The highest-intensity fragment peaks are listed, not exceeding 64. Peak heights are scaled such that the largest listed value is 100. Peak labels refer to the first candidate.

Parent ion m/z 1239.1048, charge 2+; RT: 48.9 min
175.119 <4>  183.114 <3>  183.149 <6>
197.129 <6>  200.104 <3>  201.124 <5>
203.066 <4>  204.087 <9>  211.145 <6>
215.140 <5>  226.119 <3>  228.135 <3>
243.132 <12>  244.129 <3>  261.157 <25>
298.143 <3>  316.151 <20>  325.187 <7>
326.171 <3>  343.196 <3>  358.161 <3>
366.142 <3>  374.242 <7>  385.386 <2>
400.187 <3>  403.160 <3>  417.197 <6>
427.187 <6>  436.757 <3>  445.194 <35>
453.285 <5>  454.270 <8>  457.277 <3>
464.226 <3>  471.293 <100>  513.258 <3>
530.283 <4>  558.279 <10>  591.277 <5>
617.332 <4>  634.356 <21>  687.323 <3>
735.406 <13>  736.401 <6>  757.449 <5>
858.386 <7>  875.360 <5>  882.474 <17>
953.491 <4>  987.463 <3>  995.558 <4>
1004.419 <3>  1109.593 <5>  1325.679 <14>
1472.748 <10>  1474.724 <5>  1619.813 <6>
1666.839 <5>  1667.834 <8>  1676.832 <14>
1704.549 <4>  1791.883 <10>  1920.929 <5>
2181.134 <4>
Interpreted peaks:
m/z 183.149: int(PL-CO)
m/z 203.066: b(2)
m/z 211.145: int(PL)
m/z 215.140: int(IE-CO)
m/z 228.135: int(NI)
m/z 243.132: int(IE)
m/z 244.129: y(2)-NH3
m/z 261.157: y(2)
m/z 298.143: b(3)-H2O
m/z 316.151: b(3)
m/z 325.187: int(PLN)
m/z 358.161: int(DIE)
m/z 374.242: y(3)
m/z 417.197: a(4)
m/z 427.187: b(4)-H2O
m/z 445.194: b(4)
m/z 453.285: y(4)-H2O
m/z 454.270: y(4)-NH3
m/z 471.293: y(4)
m/z 530.283: a(5)
m/z 558.279: b(5)
m/z 617.332: y(5)-NH3
m/z 634.356: y(5)
m/z 687.323: b(6)
m/z 735.406: y(6)
m/z 858.386: b(8)
m/z 882.474: y(7)
m/z 995.558: y(8)
m/z 1109.593: y(9)
m/z 1325.679: y(11)
m/z 1472.748: y(12)
m/z 1619.813: y(13)
m/z 1676.832: y(14)
ID: SDIEIENGFFSENIFTYPLNK
Probability: 0.99
PTMs: none | Molecular formula: C114H165N25O37 | Precursor mass error: +6.1 ppm | Neutral mass: 2476.195 Da

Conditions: Organism: Sus scrofa domesticus. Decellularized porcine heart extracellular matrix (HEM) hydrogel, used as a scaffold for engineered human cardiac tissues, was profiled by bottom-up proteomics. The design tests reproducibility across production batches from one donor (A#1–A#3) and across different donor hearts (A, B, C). Recorded for this sample: material: decellularized heart extracellular matrix hydrogel. The peptides result from digestion with trypsin. How were the spectra acquired? On Q Exactive HF, using HCD.